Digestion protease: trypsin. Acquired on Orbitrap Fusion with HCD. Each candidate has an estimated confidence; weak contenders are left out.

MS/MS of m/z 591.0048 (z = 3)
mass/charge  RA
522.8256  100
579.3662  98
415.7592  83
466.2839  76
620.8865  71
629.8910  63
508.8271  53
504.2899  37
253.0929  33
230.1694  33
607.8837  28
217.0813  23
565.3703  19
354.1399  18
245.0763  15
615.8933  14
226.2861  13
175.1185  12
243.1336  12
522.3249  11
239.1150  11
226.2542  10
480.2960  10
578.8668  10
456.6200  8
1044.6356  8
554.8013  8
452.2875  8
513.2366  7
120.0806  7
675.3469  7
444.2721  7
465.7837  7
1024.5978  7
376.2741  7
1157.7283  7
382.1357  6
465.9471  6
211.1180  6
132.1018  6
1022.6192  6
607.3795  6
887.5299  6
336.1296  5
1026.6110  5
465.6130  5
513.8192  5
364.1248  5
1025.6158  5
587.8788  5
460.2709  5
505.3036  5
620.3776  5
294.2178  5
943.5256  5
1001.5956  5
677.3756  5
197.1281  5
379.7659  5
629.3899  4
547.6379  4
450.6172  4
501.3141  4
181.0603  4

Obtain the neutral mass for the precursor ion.
(m/z − 1.00728) × 3 = 1769.993 Da.

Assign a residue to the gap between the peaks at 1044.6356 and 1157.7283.
The peaks are 113.0927 apart, matching leucine or isoleucine (L/I) with residue mass 113.0841.

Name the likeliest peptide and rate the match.
[TMT6plex]-K[TMT6plex]QDTILTHDEL
Match probability: 99%

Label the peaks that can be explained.
| m/z | ion |
|---|---|
| 132.1018 | y1 |
| 211.1180 | int. TH-CO |
| 217.0813 | int. DT |
| 230.1694 | intact tag |
| 239.1150 | int. TH |
| 243.1336 | y2-H2O |
| 245.0763 | int. DE |
| 253.0929 | int. HD |
| 294.2178 | b1++ |
| 336.1296 | int. THD-H2O |
| 354.1399 | int. THD |
| 364.1248 | int. HDE-H2O |
| 382.1357 | int. HDE |
| 415.7592 | b3++ |
| 466.2839 | b4++ |
| 513.8192 | b5-H2O++ |
| 522.8256 | b5++ |
| 579.3662 | b6++ |
| 620.8865 | b7-H2O++ |
| 629.8910 | b7++ |
| 1044.6356 | b5 |
| 1157.7283 | b6 |

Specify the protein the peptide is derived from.
UDP-glucose:glycoprotein glucosyltransferase 2 (UGGT2, Q9NYU1), residues 1506 to 1516.

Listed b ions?
b1, b3, b4, b5, b6 and b7.

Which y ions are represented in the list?
y1.

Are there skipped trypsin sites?
The enzyme failed to cut after K1, giving a count of 1.